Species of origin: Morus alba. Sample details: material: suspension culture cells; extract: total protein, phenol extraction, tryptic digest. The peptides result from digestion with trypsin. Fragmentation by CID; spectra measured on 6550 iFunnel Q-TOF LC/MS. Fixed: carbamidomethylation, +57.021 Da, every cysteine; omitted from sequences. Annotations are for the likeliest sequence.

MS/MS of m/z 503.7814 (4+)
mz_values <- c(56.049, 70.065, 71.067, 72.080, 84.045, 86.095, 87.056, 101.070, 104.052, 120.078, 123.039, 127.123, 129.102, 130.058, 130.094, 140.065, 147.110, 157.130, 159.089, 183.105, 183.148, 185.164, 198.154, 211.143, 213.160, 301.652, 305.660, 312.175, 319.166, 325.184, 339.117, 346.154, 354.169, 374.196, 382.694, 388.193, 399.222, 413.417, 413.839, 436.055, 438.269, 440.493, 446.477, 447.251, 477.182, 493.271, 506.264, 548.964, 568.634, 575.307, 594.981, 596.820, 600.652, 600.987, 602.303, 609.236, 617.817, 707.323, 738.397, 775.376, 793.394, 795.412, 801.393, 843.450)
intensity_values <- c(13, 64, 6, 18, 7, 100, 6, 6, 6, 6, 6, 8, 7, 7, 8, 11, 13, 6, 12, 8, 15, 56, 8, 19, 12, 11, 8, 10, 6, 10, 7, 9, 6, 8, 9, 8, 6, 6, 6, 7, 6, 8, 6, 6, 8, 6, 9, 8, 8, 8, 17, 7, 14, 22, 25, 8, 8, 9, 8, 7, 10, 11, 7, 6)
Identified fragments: {"70.065": "imm(P)", "71.067": "imm(P) M+1", "72.080": "imm(V)", "84.045": "imm(E-H2O)", "86.095": "imm(L/I)", "87.056": "imm(N)", "101.070": "imm(Q)", "129.102": "y_1-H2O", "147.110": "y_1", "159.089": "imm(W)", "183.148": "int PI-CO", "185.164": "a_2", "211.143": "int PI", "213.160": "b_2", "305.660": "y_4^2", "325.184": "int PIN", "374.196": "y_8^3", "438.269": "int PINL", "447.251": "y_3", "600.652": "y_14^3", "600.987": "y_14^3 M+1", "617.817": "y_9^2", "738.397": "y_11^2", "795.412": "y_12^2", "843.450": "y_13-NH3^2"}
Candidate sequences:
  LVPINLQNRPAWYK(carb)EK	less likely